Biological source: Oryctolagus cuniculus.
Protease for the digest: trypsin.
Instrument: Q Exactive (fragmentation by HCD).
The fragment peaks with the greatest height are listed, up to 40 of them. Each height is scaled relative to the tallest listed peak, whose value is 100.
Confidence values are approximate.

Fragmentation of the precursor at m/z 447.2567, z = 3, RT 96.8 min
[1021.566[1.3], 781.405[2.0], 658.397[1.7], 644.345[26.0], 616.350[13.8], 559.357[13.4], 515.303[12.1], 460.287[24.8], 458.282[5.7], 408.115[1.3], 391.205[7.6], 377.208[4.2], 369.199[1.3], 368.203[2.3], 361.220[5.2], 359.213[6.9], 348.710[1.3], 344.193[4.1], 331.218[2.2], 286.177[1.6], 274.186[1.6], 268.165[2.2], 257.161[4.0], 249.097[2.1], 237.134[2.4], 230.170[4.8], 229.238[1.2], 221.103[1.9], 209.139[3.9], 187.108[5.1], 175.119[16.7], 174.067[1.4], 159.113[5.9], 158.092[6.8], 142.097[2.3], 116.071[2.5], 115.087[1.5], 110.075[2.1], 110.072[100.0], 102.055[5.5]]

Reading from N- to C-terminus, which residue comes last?
R, arginine.

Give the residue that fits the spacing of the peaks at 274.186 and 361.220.
Gap of 87.034 observed, consistent with residue mass 87.032 for serine (S).

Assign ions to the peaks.
m/z 175.119: y1
m/z 274.186: y2
m/z 361.220: y3
m/z 460.287: y4
m/z 559.357: y5
m/z 348.710: y6²⁺
m/z 359.213: b1
m/z 458.282: b2
m/z 515.303: b3
m/z 644.345: b4
m/z 781.405: b5
m/z 391.205: b5²⁺
m/z 158.092: y1-NH3
m/z 257.161: y2-NH3
m/z 344.193: y3-NH3
m/z 331.218: a1
m/z 616.350: a4
m/z 159.113: internal VS-CO
m/z 187.108: internal VS
m/z 209.139: internal HV-CO
m/z 237.134: internal HV
m/z 268.165: internal VVS-H2O
m/z 286.177: internal VVS
m/z 102.055: E immonium
m/z 110.072: H immonium
m/z 230.170: cleaved tag

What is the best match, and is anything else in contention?
[TMT6plex]-EVGEHVVSVR
Estimated confidence: 0.99